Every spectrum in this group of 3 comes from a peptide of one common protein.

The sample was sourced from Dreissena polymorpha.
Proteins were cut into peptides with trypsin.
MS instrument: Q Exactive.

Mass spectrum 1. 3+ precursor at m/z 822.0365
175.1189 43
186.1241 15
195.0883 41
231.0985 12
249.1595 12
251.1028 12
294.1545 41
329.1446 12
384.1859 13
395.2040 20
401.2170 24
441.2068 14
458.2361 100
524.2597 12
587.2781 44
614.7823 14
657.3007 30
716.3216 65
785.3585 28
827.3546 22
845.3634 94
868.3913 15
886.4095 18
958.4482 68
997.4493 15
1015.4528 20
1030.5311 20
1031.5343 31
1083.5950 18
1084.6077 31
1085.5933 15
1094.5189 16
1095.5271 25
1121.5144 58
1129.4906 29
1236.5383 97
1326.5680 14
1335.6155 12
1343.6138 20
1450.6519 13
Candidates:
1. GHVTFDQTENVDYLEEEGPER, 99%
Marked peaks: y1 = 175.1189 | b2 = 195.0883 | int(TE) = 231.0985 | b3 = 294.1545 | int(NVD) = 329.1446 | y3-NH3 = 384.1859 | b4 = 395.2040 | y3 = 401.2170 | y4-NH3 = 441.2068 | y4 = 458.2361 | b5-H2O = 524.2597 | y5 = 587.2781 | b11++ = 614.7823 | b6 = 657.3007 | y6 = 716.3216 | b7 = 785.3585 | y7-H2O = 827.3546 | y7 = 845.3634 | b8-H2O = 868.3913 | b8 = 886.4095 | y8 = 958.4482 | b9 = 1015.4528 | y9 = 1121.5144 | b10 = 1129.4906 | y10 = 1236.5383 | b12-NH3 = 1326.5680 | y11 = 1335.6155

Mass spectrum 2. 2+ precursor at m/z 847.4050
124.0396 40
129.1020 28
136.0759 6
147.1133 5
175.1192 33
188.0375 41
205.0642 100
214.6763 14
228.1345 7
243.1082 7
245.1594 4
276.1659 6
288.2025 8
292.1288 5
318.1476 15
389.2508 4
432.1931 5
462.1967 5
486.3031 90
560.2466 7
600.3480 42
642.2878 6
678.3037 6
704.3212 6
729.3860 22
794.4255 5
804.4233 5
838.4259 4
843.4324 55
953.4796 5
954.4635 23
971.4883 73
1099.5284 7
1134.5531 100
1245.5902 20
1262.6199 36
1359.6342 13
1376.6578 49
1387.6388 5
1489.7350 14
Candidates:
1. GM(+15.99)INQYQNENPTLR, 99%
Marked peaks: imm(Y) = 136.0759 | y1 = 175.1192 | b2 = 205.0642 | int(IN) = 228.1345 | int(NQ) = 243.1082 | y2 = 288.2025 | int(QY) = 292.1288 | b3 = 318.1476 | y3 = 389.2508 | b4 = 432.1931 | y4 = 486.3031 | b5 = 560.2466 | y5 = 600.3480 | y6 = 729.3860 | y7 = 843.4324 | y8-H2O = 953.4796 | y8-NH3 = 954.4635 | y8 = 971.4883 | y9 = 1134.5531 | y10-NH3 = 1245.5902 | y10 = 1262.6199 | y11-NH3 = 1359.6342 | y11 = 1376.6578 | y12 = 1489.7350

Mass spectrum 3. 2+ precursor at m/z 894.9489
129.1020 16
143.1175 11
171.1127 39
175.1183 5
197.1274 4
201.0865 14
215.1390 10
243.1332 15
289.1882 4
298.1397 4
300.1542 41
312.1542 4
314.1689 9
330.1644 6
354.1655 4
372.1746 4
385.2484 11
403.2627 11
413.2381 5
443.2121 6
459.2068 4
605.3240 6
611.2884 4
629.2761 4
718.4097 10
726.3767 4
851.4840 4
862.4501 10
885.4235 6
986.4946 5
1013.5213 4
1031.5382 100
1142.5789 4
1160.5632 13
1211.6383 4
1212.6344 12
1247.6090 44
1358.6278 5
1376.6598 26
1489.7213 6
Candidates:
1. VAELESEPSELSDQKK, 99%
Marked peaks: y1-H2O = 129.1020 | a2 = 143.1175 | b2 = 171.1127 | int(AE) = 201.0865 | int(EL-CO) = 215.1390 | int(EL) = 243.1332 | b3 = 300.1542 | int(LES-H2O) = 312.1542 | int(AEL) = 314.1689 | int(LES) = 330.1644 | int(ELE-H2O) = 354.1655 | int(ELE) = 372.1746 | y3 = 403.2627 | b4 = 413.2381 | int(AELE) = 443.2121 | int(ELES) = 459.2068 | y5 = 605.3240 | int(PSELSD) = 629.2761 | y6 = 718.4097 | y9-H2O = 1013.5213 | y9 = 1031.5382 | y10-H2O = 1142.5789 | y10 = 1160.5632 | y11 = 1247.6090 | y12-H2O = 1358.6278 | y12 = 1376.6598 | y13 = 1489.7213

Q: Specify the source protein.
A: Ankyrin (DPMN_032705, A0A9D4RI74).

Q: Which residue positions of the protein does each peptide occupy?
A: GMINQYQNENPTLR (262-275), VAELESEPSELSDQKK (693-708), GHVTFDQTENVDYLEEEGPER (914-934).

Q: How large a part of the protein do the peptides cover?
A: 51 of 1336 amino acid residues (4%).